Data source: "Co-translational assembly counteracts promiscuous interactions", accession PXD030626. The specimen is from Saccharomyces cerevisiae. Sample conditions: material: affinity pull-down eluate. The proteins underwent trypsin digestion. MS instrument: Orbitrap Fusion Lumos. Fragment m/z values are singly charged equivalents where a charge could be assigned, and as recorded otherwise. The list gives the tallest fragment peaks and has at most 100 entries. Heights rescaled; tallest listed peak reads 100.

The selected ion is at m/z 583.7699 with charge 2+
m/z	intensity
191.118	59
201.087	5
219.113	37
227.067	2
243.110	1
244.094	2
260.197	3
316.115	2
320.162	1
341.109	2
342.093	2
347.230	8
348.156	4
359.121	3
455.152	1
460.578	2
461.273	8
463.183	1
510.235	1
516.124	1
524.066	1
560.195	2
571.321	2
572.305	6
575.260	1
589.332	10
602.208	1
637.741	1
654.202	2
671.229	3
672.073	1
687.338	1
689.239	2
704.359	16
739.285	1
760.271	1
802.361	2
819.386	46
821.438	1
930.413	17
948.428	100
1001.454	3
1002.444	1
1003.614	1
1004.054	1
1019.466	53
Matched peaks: 191.118: a2 | 201.087: internal AE | 219.113: b2 | 243.110: internal QN | 244.094: internal DQ | 260.197: y2 | 316.115: internal AED | 320.162: a3 | 347.230: y3 | 348.156: b3 | 359.121: internal DDQ | 461.273: y4 | 463.183: b4 | 510.235: y9²⁺ | 560.195: b5-H2O | 571.321: y5-H2O | 572.305: y5-NH3 | 575.260: precursor-NH3²⁺ | 589.332: y5 | 687.338: y6-NH3 | 689.239: b6-NH3 | 704.359: y6 | 802.361: y7-NH3 | 819.386: y7 | 930.413: y8-H2O | 948.428: y8 | 1001.454: y9-H2O | 1002.444: y9-NH3 | 1019.466: y9
Putative peptide: FAEDDQNSLK
P(correct): 0.99
PTMs: none | Chemical formula: C49H75N13O20 | Theoretical neutral mass: 1165.5251 Da | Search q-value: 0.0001